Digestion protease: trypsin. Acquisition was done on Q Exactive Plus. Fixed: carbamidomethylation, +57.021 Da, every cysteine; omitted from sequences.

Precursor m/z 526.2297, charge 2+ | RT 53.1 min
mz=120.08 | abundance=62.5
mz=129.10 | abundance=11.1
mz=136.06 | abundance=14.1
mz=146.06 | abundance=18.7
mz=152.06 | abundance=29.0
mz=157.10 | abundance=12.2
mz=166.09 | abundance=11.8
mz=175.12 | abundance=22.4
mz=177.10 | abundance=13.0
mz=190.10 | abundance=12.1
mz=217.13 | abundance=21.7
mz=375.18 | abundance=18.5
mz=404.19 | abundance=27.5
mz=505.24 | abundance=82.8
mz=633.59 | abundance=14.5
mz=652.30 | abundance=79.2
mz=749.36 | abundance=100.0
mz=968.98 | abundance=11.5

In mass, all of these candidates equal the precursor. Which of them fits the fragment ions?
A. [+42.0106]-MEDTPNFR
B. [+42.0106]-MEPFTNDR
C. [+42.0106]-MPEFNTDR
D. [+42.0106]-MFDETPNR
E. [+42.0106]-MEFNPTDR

B, sequence [+42.0106]-MEPFTNDR.

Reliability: high, 99%
Fragment ions:
175.12 y1
404.19 y3
505.24 y4
652.30 y5
749.36 y6
375.18 y6^2
146.06 a1
120.08 F immonium